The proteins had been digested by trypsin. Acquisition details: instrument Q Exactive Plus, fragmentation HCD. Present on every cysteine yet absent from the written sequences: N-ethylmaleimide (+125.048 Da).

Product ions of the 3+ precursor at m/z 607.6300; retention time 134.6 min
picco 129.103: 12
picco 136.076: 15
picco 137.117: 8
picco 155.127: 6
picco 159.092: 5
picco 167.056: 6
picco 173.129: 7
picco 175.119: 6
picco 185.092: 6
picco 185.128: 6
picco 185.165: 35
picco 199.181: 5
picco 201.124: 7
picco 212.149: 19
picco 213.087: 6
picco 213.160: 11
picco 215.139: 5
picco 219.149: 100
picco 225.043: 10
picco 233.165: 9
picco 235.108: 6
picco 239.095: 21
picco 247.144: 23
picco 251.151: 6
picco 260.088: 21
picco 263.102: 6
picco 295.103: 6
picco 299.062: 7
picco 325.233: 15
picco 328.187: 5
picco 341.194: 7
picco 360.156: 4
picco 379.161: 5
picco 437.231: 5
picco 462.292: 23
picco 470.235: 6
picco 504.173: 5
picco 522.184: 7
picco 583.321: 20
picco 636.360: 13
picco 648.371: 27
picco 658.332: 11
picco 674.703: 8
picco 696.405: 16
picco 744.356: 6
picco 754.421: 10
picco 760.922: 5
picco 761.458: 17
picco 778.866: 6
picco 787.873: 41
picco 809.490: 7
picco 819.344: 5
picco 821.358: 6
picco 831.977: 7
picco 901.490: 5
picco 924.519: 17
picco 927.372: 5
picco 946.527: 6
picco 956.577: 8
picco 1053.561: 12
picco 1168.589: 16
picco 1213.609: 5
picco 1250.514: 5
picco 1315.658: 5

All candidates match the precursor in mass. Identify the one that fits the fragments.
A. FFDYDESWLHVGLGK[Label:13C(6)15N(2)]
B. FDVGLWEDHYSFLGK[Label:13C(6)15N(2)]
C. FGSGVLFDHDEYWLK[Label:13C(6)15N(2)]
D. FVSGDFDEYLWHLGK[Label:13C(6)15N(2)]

The answer is D.

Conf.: 0.99
What each peak is:
155.127: y1
212.149: y2
325.233: y3
462.292: y4
648.371: y5
761.458: y6
924.519: y7
1053.561: y8
1168.589: y9
1315.658: y10
658.332: y10²⁺
744.356: y12²⁺
787.873: y13²⁺
247.144: b2
137.117: y1-H2O
778.866: y13-H2O²⁺
219.149: a2
235.108: DF-CO internal
251.151: HL internal
260.088: SGD internal
263.102: DF internal
437.231: LWH internal
136.076: Y immonium
159.092: W immonium